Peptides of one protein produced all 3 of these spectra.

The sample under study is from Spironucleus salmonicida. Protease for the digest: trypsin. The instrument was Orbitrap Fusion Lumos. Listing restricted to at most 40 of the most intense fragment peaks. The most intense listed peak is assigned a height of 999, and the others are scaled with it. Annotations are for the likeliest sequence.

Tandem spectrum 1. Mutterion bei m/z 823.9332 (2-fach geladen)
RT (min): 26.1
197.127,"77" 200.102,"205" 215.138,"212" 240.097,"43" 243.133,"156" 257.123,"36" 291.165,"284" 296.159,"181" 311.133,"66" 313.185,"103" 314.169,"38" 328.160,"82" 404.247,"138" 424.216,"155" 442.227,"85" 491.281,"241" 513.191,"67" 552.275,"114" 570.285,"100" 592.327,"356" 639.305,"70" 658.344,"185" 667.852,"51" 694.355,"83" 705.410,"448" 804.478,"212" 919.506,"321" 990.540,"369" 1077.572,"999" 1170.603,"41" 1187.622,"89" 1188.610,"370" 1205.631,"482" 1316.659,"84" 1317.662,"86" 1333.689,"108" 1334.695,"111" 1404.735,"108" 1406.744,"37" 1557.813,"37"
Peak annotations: 291.165: y3, 404.247: y4, 491.281: y5, 592.327: y6, 705.410: y7, 804.478: y8, 919.506: y9, 990.540: y10, 1077.572: y11, 1205.631: y12, 1333.689: y13, 1404.735: y14, 243.133: b2, 314.169: b3, 442.227: b4, 570.285: b5, 1187.622: y12-H2O, 1188.610: y12-NH3, 1316.659: y13-NH3, 658.344: y13-H2O++, 694.355: y14-NH3++, 296.159: b3-H2O, 424.216: b4-H2O, 552.275: b5-H2O, 639.305: b6-H2O, 215.138: a2, 200.102: internal-AQ, 257.123: internal-QQ, 313.185: internal-LAQ, 328.160: internal-AQQ, 1317.662: y13-NH3 iso1, 1334.695: y13 iso1
Hits: {"ELAQQSADVLTSIGSK": "99%"}

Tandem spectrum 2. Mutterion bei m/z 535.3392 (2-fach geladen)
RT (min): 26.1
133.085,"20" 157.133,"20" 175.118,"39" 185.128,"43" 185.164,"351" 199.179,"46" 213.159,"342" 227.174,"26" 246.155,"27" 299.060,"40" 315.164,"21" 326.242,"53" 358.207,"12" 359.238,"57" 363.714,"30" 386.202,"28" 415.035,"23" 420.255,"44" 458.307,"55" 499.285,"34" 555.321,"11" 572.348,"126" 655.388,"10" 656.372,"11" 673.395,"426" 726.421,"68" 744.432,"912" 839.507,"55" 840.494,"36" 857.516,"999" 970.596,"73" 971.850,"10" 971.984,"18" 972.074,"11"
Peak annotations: 175.118: y1, 246.155: y2, 359.238: y3, 458.307: y4, 572.348: y5, 673.395: y6, 744.432: y7, 857.516: y8, 970.596: y9, 213.159: b2, 326.242: b3, 555.321: y5-NH3, 655.388: y6-H2O, 656.372: y6-NH3, 726.421: y7-H2O, 363.714: y7-H2O++, 839.507: y8-H2O, 840.494: y8-NH3, 420.255: y8-H2O++, 185.164: a2, 157.133: internal-IA-CO, 185.128: internal-IA, 199.179: internal-LI-CO, 227.174: internal-LI, 315.164: internal-TNV, 386.202: internal-ATNV
Hits: {"VLIATNVIAR": "99%"}

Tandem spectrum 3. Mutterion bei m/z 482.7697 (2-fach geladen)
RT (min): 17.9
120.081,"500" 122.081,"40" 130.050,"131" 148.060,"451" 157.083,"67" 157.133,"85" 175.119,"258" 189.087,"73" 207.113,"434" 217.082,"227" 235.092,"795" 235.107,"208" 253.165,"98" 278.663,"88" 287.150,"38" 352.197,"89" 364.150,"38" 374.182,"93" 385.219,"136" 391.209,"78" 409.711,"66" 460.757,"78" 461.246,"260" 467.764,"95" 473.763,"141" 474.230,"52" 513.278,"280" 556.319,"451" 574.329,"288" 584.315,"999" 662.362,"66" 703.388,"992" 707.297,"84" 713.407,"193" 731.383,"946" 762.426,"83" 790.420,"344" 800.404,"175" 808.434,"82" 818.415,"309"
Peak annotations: 175.119: y1, 461.246: y4, 574.329: y5, 235.107: b2, 391.209: b3, 662.362: b6, 790.420: b7, 556.319: y5-H2O, 278.663: y5-H2O++, 713.407: y6-NH3, 374.182: b3-NH3, 207.113: a2, 762.426: a7, 473.763: precursor-H2O++, 120.081: Imm-F
Hits: {"SFRLGTQR": "98%"}
Probable second peptide in the scan: LRDQAFSE [z=2] - 148.060: y1, 235.092: y2, 385.219: b3, 513.278: b4, 584.315: b5, 731.383: b6, 818.415: b7

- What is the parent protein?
  Eukaryotic translation initiation factor 4A (SS50377_12722, V6LU48).

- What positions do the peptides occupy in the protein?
  ELAQQSADVLTSIGSK (80-95), SFRLGTQR (285-292), VLIATNVIAR (293-302).

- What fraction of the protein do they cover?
  Residue count: 34 covered of 374 total (9%).